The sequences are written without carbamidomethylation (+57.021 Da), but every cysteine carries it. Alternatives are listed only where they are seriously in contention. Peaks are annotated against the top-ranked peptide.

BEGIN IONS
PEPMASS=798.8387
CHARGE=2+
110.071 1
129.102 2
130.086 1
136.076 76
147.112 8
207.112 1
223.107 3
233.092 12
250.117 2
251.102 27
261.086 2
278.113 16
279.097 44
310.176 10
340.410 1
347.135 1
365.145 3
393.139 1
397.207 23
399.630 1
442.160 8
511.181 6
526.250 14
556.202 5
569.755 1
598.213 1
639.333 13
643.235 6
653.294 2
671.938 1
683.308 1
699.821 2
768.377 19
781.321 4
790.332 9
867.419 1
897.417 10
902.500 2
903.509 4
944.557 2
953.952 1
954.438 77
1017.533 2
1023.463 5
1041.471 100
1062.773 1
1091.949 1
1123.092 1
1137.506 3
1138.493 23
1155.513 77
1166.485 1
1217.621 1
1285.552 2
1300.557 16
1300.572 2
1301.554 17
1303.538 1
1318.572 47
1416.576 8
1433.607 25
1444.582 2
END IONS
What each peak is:
mz,ion
129.102,y1-H2O
130.086,y1-NH3
136.076,Imm-Y
147.112,y1
250.117,internal YN-CO
251.102,a2
261.086,b2-H2O
278.113,internal YN
279.097,b2
310.176,y2
347.135,internal YNS-H2O
365.145,internal YNS
393.139,internal DYN
397.207,y3
442.160,b3
526.250,y4
556.202,b4
639.333,y5
643.235,b5
768.377,y6
897.417,y7
954.438,y8
1023.463,y9-H2O
1041.471,y9
1137.506,y10-H2O
1138.493,y10-NH3
1155.513,y10
1300.572,y11-H2O
1301.554,y11-NH3
1318.572,y11
1416.576,y12-NH3
1433.607,y12
Rank 1: YDYNSGEELESYK - high
Molecular formula: C70H97N15O28; Error: +0.1 ppm; Matched intensity: 89%; Bond coverage: 12 of 12; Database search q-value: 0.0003; Organism: Mus musculus; Neutral mass: 1595.663 Da; Order not fixed by the main ion series: none

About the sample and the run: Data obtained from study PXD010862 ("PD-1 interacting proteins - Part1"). Sample: Mus musculus. The proteins were cleaved with trypsin. The measurements were made on Orbitrap Fusion Lumos. The peak lists were processed by MaxQuant, which moves fragments of known charge to their 1+ m/z.